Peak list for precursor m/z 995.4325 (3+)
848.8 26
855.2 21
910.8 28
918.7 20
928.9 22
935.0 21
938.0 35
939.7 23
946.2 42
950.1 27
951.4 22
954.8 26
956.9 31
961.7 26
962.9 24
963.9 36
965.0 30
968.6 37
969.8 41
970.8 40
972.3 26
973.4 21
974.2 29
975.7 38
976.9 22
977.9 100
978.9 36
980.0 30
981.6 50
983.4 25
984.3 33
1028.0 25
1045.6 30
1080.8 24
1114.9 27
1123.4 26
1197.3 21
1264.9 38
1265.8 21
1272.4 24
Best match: LSLEDDNEEDEGGDNNQEQLTTVYEK
ID confidence: 60%
Close rivals: none in contention
Observed mass: 2983.276 Da
Ion assignments:
981.6: y_8+
938.0: b_17++
1045.6: b_9+
1272.4: b_11-NH3+

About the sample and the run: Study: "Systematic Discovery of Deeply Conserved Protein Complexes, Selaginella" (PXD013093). The sample was sourced from Selaginella moellendorffii. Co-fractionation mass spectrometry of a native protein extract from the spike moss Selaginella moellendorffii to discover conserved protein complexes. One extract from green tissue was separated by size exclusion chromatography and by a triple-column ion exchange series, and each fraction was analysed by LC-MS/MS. Sample conditions: run type: fraction series; material: green tissue; extract: native protein extract, size exclusion chromatography; fraction: SEC fraction 20. The sample was digested using trypsin. Which instrument? Orbitrap Fusion Lumos. Fragments were measured at unit resolution, so match them within 0.5 m/z.